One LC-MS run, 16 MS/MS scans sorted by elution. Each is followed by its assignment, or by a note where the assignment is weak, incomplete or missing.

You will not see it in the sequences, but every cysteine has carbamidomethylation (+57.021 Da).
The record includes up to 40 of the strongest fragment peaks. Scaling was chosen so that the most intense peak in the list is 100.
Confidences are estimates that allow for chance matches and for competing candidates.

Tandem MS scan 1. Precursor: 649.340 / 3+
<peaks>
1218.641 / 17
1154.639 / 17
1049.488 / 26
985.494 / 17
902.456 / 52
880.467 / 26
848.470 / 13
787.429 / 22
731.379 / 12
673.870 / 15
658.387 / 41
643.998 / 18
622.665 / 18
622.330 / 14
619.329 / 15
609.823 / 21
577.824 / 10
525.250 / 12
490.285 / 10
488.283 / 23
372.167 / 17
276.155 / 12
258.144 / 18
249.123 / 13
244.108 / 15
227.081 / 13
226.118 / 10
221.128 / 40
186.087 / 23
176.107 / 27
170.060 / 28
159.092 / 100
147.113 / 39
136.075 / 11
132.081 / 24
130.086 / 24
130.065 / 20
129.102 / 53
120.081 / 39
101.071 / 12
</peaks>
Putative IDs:
1. WGQLDKPVNM[Oxidation]K[Methyl]ETIEK, more likely than not
2. WGQLDKPVNM[Oxidation]KE[Methyl]TIEK, less likely
Labelled peaks under the best match:
ion	m/z
immonium Q	101.071
y1-18	129.102
y1-17	130.086
y1	147.113
immonium W	159.092
b2	244.108
y2-18	258.144
y2	276.155
b3	372.167
y4	490.285
y10-64^2	577.824
y10^2	609.823
y5	619.329
y11^2	673.870
y12^2	731.379
y15-64^2	848.470
y15^2	880.467
y10-64	1154.639
y10	1218.641

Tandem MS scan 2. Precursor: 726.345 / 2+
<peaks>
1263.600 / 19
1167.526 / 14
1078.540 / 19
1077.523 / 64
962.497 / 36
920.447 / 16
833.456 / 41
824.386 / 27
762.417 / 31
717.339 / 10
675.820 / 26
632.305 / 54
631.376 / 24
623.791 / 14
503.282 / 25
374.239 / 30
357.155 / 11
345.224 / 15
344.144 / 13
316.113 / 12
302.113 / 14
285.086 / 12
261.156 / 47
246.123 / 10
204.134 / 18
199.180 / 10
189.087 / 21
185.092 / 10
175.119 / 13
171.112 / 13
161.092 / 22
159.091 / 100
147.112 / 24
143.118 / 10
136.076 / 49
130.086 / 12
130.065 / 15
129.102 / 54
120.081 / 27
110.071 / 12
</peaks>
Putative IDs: none found

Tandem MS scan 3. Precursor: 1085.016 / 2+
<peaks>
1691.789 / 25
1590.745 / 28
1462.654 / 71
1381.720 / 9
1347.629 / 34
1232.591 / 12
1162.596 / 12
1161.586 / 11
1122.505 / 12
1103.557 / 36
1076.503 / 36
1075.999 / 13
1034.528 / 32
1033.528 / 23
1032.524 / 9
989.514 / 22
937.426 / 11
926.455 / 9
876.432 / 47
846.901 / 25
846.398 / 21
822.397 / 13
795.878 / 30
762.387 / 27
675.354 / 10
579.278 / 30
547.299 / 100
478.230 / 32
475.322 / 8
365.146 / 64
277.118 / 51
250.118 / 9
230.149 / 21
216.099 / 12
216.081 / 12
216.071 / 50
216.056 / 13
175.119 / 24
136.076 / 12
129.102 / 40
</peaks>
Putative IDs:
1. GGLDLTKDDENINSQPFQR and a sodium ion in place of a proton (+21.982 Da), position not fixed by the fragments, highly likely
Labelled peaks:
ion	m/z
y1	175.119
SQ internal	216.099
TK internal	230.149
b4	365.146
b5	478.230
y4	547.299
b6	579.278
y5	675.354
y6	762.387
y13^2	795.878
b8	822.397
y14^2	846.398
y14^2+i	846.901
y7	876.432
b9	937.426
y8	989.514
precursor-18^2	1075.999
precursor-17^2	1076.503
y9	1103.557
y10	1232.591
y11	1347.629
y12	1462.654
y13	1590.745
y14	1691.789

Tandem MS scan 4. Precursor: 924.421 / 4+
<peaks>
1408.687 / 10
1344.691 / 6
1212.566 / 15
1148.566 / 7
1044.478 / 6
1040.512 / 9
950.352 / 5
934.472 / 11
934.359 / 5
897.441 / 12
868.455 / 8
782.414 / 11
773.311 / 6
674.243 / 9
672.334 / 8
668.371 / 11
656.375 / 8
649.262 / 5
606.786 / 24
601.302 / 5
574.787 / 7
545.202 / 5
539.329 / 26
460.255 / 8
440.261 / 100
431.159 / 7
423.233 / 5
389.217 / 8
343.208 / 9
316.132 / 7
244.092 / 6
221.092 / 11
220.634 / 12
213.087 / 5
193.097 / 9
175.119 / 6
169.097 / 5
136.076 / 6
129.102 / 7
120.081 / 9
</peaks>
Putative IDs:
1. GYVE[Methyl]MTPED[Methyl]MAFSEPDPYKAPVPAM[Oxidation]DNEVPPAR, less likely
2. GYVEMTPE[Methyl]D[Methyl]MAFSEPDPYKAPVPAM[Oxidation]DNEVPPAR, less likely
3. GYVE[Methyl]MTPE[Methyl]DMAFSEPDPYKAPVPAM[Oxidation]DNEVPPAR, less likely
4. GYVEMTPED[Methyl]MAFSE[Methyl]PDPYKAPVPAM[Oxidation]DNEVPPAR, less likely
Labelled peaks under the best match:
ion	m/z
immonium F	120.081
immonium Y	136.076
AP internal	169.097
y1	175.119
a2	193.097
PD internal	213.087
y4^2	220.634
b2	221.092
NE internal	244.092
PAM[Oxidation] internal	316.132
y3	343.208
PYK internal	389.217
y4-17	423.233
PAM[Oxidation]D internal	431.159
y4	440.261
PYKA internal	460.255
y5	539.329
PAM[Oxidation]DN internal	545.202
y11-64^2	574.787
y11^2	606.786
PYKAPV internal	656.375
y6	668.371
PDPYKA internal	672.334
PAM[Oxidation]DNE internal	674.243
y7	782.414
y8	897.441
y17^2	934.472
y19^2	1040.512
y9	1044.478
y11-64	1148.566
y11	1212.566
y13-64	1344.691
y13	1408.687

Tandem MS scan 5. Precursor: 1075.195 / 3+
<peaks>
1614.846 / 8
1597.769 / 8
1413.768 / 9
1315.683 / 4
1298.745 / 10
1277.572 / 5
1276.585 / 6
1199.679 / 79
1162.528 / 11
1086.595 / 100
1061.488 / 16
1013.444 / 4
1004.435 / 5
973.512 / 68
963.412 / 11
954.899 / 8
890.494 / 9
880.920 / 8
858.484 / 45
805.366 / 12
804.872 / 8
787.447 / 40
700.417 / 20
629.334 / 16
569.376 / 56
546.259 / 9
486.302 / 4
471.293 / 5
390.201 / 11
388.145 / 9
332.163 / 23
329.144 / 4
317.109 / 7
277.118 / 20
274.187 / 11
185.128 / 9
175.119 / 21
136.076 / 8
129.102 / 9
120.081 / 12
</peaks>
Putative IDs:
1. LAM[Oxidation]VDS[Formyl]DKGTTNFNASNDVIIDASMPVVVR, less likely
2. LAM[Oxidation]VDSDKGTT[Formyl]NFNASNDVIIDASMPVVVR, less likely
3. LAM[Oxidation]VDSDKGT[Formyl]TNFNASNDVIIDASMPVVVR, less likely
4. LAM[Oxidation]VDSDK[Formyl]GTTNFNASNDVIIDASMPVVVR, less likely
Labelled peaks under the best match:
ion	m/z
immonium F	120.081
y1	175.119
b2	185.128
y2	274.187
SND internal	317.109
NDV internal	329.144
b3	332.163
ASND internal	388.145
b5	546.259
y5	569.376
y6	700.417
y7	787.447
b15^2	805.366
y8	858.484
b18-17^2	954.899
b18^2	963.412
y9	973.512
b19-17^2	1004.435
y10	1086.595
y11	1199.679
b12	1277.572
y12	1298.745
y13	1413.768
y15	1614.846

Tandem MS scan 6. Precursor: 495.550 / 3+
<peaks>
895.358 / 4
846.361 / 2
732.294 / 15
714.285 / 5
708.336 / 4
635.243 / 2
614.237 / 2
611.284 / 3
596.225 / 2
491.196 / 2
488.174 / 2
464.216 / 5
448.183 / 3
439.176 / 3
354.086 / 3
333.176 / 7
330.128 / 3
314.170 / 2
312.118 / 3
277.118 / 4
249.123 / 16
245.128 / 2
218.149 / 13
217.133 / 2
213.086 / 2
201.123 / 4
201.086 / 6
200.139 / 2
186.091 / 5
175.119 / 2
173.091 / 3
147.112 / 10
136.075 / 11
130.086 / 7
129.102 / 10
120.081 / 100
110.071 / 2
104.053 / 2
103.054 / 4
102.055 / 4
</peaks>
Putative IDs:
1. FEAELYPFMDAK plus an aluminium ion in place of three protons (+23.958 Da), site not determined, highly likely
Labelled peaks:
ion	m/z
immonium E	102.055
immonium M	104.053
immonium F	120.081
y1-18	129.102
y1-17	130.086
immonium Y	136.075
y1	147.112
EA-28 internal	173.091
y2-18	200.139
EA internal	201.086
y2-17	201.123
PF-28 internal	217.133
y2	218.149
PF internal	245.128
a2	249.123
b2	277.118
EAE-18 internal	312.118
AEL internal	314.170
EAE internal	330.128
y7-18^2	439.176
y7^2	448.183
y4	488.174
y5	635.243
y6-18	714.285
y6	732.294
y7	895.358

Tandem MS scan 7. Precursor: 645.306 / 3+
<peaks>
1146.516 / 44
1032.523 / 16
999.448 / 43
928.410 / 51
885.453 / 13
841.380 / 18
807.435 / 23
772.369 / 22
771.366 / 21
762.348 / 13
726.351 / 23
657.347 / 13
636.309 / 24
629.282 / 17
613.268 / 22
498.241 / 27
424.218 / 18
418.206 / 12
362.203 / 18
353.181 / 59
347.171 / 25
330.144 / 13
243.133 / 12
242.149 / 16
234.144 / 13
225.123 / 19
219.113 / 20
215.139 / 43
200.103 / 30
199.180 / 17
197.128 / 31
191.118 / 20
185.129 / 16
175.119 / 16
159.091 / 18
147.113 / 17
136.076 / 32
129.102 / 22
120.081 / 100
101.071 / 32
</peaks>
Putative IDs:
1. ELQAFAQFASDLDAHS[Formyl]R, highly likely
Matched intensity: 68%
Cleavages seen: 9 of 16
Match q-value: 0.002
Labelled peaks:
ion	m/z
immonium Q	101.071
immonium F	120.081
y1	175.119
AF-28 internal	191.118
QA internal	200.103
a2	215.139
AF internal	219.113
b2-18	225.123
LQ internal	242.149
b2	243.133
QAF internal	347.171
b3-18	353.181
QAFA internal	418.206
b4-18	424.218
y4	498.241
y5	613.268
y11-17^2	629.282
y6	726.351
b7-17	771.366
y7	841.380
y8	928.410
y9	999.448
y10	1146.516

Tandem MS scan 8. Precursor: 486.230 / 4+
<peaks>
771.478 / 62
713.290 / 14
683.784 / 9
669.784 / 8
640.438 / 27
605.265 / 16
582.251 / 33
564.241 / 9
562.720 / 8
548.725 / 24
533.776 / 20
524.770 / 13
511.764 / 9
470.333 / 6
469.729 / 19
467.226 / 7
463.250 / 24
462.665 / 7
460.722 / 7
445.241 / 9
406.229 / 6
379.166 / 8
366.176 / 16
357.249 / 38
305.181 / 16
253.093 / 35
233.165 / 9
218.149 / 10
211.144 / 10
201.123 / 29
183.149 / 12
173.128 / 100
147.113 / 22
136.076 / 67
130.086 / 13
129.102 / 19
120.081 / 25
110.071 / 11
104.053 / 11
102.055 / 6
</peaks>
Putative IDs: unknown

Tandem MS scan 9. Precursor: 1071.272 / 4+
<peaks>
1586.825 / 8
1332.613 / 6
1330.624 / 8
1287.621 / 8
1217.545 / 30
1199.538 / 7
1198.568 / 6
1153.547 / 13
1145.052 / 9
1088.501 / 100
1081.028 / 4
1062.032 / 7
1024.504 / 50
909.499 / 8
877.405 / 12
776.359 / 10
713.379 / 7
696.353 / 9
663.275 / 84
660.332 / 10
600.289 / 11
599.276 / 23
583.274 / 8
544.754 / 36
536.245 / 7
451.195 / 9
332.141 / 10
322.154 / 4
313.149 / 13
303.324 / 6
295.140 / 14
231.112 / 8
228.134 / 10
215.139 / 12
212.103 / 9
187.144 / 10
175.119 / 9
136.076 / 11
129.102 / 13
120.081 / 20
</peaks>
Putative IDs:
1. LNTGDVITLKPYDGVIECNGEVVSEFTIEPNTLPDEM[Oxidation]R selected as M+1, highly likely
Matched intensity: 87%
Cleavages seen: 13 of 37
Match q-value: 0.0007
Labelled peaks:
ion	m/z
immonium F	120.081
immonium Y	136.076
y1	175.119
IT-28 internal	187.144
PN internal	212.103
IT internal	215.139
b2	228.134
PNT-18 internal	295.140
PNT internal	313.149
y2	322.154
y5^2	332.141
y3	451.195
y9-17^2	536.245
y9^2	544.754
b6-17	583.274
y5-64	599.276
y5	663.275
b7-17	696.353
b7	713.379
y6	776.359
y7	877.405
b9-18	909.499
y9-64	1024.504
y9	1088.501
b21^2	1145.052
y10-64	1153.547
y10-18	1199.538
y10	1217.545
y11	1330.624
b15	1586.825

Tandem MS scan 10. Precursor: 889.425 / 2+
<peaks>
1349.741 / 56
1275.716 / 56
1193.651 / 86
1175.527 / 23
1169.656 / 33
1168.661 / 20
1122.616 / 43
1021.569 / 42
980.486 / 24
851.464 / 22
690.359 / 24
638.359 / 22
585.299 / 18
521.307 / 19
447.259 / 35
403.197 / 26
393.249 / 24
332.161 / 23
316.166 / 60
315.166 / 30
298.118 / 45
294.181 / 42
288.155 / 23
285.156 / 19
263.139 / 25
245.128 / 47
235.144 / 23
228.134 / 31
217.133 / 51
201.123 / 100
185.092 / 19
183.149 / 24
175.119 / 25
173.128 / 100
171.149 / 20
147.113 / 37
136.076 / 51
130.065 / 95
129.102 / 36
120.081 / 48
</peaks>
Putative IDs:
1. SLSPFAYSEGW[Dioxidation]QVFK, less likely
Labelled peaks:
ion	m/z
immonium F	120.081
y1-18	129.102
immonium Y	136.076
y1	147.113
a2	173.128
b2	201.123
b3	288.155
y2	294.181
PFA internal	316.166
SPF internal	332.161
y3	393.249
SPFA internal	403.197
y4	521.307
b6-18	585.299
y9	1175.527

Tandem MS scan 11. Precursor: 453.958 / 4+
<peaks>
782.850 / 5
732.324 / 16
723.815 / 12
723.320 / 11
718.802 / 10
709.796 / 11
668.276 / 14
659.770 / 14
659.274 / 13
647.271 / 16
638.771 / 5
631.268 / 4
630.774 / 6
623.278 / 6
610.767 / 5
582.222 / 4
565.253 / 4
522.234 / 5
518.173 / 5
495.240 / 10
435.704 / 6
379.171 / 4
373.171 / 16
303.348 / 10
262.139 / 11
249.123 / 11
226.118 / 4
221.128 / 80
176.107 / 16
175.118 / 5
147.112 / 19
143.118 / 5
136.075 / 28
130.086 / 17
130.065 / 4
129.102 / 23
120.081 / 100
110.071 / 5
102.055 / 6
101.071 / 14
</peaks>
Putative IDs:
1. TFTGIIQAFENYQDK and a calcium ion in place of two protons (+37.947 Da), position not fixed by the fragments, about even
Labelled peaks:
ion	m/z
immonium Q	101.071
immonium F	120.081
y1-18	129.102
y1-17	130.086
immonium Y	136.075
y1	147.112
a2	221.128
b2	249.123
y2	262.139
y3-17	373.171
y9-17^2	582.222
y10^2	647.271
y12-18^2	723.320
y12-17^2	723.815
y12^2	732.324
y13^2	782.850

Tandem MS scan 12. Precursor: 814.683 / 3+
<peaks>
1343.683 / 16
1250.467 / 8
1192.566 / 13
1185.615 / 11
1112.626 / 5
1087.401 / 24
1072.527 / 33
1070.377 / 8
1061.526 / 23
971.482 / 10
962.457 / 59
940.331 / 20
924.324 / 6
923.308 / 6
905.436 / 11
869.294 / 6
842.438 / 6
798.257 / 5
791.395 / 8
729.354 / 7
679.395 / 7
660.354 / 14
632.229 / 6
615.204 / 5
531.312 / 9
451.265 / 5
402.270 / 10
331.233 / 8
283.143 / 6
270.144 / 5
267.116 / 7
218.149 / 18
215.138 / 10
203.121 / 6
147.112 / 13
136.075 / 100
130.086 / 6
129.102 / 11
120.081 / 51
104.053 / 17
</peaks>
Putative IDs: no peptide assigned

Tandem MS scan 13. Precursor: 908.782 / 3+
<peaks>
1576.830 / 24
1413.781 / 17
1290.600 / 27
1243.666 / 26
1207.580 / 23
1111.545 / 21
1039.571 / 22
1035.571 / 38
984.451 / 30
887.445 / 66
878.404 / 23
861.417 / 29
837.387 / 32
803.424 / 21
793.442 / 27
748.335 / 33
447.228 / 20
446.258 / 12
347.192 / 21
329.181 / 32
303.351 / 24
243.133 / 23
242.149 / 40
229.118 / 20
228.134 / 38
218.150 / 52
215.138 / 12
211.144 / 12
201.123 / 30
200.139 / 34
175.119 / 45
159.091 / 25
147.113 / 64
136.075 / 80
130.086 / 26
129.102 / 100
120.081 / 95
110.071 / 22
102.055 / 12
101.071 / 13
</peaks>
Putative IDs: unknown

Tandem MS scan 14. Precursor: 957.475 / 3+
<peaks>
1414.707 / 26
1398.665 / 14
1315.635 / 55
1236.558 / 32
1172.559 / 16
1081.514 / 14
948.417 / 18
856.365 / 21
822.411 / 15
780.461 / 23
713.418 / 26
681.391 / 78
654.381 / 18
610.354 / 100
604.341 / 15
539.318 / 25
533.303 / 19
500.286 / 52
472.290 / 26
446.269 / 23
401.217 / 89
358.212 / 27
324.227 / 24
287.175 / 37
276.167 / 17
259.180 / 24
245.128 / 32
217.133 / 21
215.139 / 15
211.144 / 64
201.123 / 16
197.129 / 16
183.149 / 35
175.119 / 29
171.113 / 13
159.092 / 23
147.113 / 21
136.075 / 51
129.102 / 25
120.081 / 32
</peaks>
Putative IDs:
1. [Delta:H(2)C(2)]-LAISQAAVPFIYGNYGDQNAM[Oxidation]ASGITR, more likely than not
2. [Delta:H(2)C(2)]-LAISQAAVPFIYGNYGDQNAM[Oxidation]ASGLTR, less likely
Labelled peaks under the best match:
ion	m/z
immonium F	120.081
immonium Y	136.075
AV internal	171.113
y1	175.119
a2	183.149
VP internal	197.129
IS internal	201.123
b2	211.144
IT internal	215.139
PF-28 internal	217.133
PF internal	245.128
y2	276.167
b3	324.227
PFI internal	358.212
y4	446.269
y5	533.303
b5	539.318
y6	604.341
b6	610.354
b7	681.391
b8	780.461
y8	822.411
y12-64	1172.559
y12	1236.558

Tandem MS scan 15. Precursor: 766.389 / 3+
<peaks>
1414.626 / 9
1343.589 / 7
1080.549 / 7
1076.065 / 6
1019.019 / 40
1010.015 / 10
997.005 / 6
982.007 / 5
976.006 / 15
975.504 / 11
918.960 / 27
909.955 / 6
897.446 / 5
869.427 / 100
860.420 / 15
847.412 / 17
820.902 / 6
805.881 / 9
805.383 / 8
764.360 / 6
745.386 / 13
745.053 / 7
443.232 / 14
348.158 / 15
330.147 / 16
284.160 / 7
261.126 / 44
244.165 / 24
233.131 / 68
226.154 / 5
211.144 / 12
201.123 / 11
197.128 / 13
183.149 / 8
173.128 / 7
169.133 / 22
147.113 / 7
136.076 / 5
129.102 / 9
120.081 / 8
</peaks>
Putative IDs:
1. M[Oxidation]LSIVPLLAGGGLFETGAGGSAPK with a calcium ion in place of two protons (+37.947 Da) (unlocalised), about even
Labelled peaks:
ion	m/z
immonium F	120.081
y1-18	129.102
y1	147.113
LS-28 internal	173.128
PL-28 internal	183.149
b2-64	197.128
LS internal	201.123
PL internal	211.144
y2-18	226.154
a2	233.131
y2	244.165
b2	261.126
b3-64	284.160
b3-18	330.147
b3	348.158
b4-18	443.232
precursor-64^3	745.053
y9	745.386
y17^2	764.360
y18^2	820.902
y19-18^2	860.420
y19^2	869.427
y20-18^2	909.955
y20^2	918.960
y21^2	975.504
y21^2+i	976.006
y22-18^2	1010.015
y22^2	1019.019
y15	1343.589
y16	1414.626

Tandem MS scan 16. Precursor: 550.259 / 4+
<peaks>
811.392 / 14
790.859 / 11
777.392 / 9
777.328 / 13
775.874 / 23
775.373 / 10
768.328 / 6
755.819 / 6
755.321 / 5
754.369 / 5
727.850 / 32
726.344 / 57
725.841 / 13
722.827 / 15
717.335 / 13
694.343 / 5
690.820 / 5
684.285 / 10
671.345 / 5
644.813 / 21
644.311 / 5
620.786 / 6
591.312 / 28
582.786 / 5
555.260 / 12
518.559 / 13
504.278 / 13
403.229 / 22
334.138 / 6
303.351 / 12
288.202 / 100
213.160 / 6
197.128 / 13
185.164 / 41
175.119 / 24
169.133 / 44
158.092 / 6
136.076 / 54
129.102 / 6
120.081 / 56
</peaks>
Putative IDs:
1. IVDAFVPLSEMFGYSTDLR with a calcium ion in place of two protons (+37.947 Da); the site is not settled, highly likely
Labelled peaks:
ion	m/z
immonium F	120.081
immonium Y	136.076
y1-17	158.092
VP-28 internal	169.133
y1	175.119
a2	185.164
VP internal	197.128
b2	213.160
y2	288.202
DAF internal	334.138
y3	403.229
y4	504.278
y5	591.312
y6	754.369
y13-18^2	768.328
y13^2	777.328
y7	811.392

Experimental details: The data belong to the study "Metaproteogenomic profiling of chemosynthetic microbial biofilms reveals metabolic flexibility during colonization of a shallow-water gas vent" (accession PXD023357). Experimental condition: organism: microbial mat metagenome (Epsilon- and Gammaproteobacteria); material: filamentous microbial biofilm; setting: shallow-water marine gas vent, about 3 m depth; extract: total protein, Laemmli buffer and urea, in-gel trypsin digest; method: label-free nanoLC-MS/MS, C18, Q Exactive HF, data-dependent acquisition. Protein digestion was performed with trypsin.